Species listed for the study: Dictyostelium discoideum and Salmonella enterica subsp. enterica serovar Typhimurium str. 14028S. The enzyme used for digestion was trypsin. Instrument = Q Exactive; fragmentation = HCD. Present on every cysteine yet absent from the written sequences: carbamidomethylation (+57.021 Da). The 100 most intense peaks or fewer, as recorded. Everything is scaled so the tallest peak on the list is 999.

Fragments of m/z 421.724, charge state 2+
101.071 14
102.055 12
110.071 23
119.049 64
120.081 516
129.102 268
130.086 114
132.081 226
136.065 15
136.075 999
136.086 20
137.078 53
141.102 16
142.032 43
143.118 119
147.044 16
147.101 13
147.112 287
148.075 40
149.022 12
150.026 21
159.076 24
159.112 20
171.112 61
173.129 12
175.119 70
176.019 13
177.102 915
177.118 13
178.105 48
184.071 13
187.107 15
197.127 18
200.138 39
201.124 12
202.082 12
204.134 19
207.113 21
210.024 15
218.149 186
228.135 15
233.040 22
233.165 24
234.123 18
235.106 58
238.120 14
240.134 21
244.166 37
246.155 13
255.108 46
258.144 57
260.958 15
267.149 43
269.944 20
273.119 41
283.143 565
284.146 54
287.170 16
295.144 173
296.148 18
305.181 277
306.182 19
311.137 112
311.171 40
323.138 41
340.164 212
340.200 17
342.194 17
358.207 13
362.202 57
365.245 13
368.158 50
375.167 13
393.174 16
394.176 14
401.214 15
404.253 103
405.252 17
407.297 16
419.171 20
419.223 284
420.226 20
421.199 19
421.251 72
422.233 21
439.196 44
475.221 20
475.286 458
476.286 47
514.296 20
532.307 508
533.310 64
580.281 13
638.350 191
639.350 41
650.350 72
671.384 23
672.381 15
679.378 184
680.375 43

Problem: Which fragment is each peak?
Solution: 147.11 y1 | 218.15 y2 | 305.18 y3 | 362.20 y4 | 419.22 y5 | 532.31 y6 | 679.38 y7 | 311.14 b2 | 129.10 y1-H2O | 130.09 y1-NH3 | 200.14 y2-H2O | 201.12 y2-NH3 | 287.17 y3-H2O | 401.21 y5-H2O | 514.30 y6-H2O | 258.14 y6-NH3²⁺ | 283.14 a2 | 143.12 internal-IG-CO | 159.08 internal-SA | 171.11 internal-IG | 184.07 internal-GGS-H2O | 202.08 internal-GGS | 228.14 internal-IGG | 273.12 internal-GGSA | 120.08 imm(F) | 136.08 imm(Y) | 137.08 imm(Y) 13C | 284.15 a2 13C | 306.18 y3 13C | 420.23 y5 13C | 533.31 y6 13C | 680.38 y7 13C

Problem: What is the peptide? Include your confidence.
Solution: YFIGGSAK
Confidence: very strong, 99%

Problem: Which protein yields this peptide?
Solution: Acyl-coenzyme A oxidase (DDB_G0277477, Q8MMS1, Dictyostelium discoideum), residues 202 to 209.

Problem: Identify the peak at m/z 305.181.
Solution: m/z 305.181 is y3: the last 3 residues (SAK), charge 1+.

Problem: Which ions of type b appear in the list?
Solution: b2.

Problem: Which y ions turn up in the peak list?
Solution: y1, y2, y3, y4, y5, y6 and y7.